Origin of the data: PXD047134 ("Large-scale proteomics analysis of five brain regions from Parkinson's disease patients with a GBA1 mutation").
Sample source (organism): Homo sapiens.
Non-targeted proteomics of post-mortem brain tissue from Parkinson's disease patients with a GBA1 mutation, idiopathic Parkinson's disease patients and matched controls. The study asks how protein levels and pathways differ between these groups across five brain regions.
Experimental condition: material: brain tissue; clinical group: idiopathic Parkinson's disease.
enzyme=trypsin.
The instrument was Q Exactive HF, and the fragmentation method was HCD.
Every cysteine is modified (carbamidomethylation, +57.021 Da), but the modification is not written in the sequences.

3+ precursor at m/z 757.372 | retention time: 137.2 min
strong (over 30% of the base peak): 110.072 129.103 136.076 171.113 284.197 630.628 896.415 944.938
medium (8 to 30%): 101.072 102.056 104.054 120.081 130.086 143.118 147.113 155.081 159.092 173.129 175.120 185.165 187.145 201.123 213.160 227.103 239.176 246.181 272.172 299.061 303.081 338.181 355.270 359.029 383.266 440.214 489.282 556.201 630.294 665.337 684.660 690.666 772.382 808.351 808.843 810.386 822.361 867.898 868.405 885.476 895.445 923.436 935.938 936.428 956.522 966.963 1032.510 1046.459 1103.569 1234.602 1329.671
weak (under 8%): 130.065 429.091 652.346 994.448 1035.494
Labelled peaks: y1 +R (175.12) | y2 +P (272.17) | y6 (772.38) | y7 +I (885.48) | y9 +FA (1103.57) | y11 +PE (1329.67) | y11++ (665.34) | y15++ (923.44) | y16++ +S (966.96) | y17++ +H (1035.49) | y17+++ (690.67) | b2 +SI (201.12) | b3 +H (338.18) | a2 (173.13) | E immonium (102.06) | M immonium (104.05) | H immonium (110.07) | F immonium (120.08)
Peptide: SIHSFMTHPEFAIEEELPR
Assignment confidence: almost certain
Next best: -
Molecular formula: C102H152N26O31S; Calculated monoisotopic mass: 2269.0838 Da; Intensity explained: 27%; Backbone bonds with an ion: 9 of 18; Protein: Plasma membrane calcium-transporting ATPase 4 (ATP2B4, P23634); Protein's organism: Homo sapiens; Neutral mass: 2269.094 Da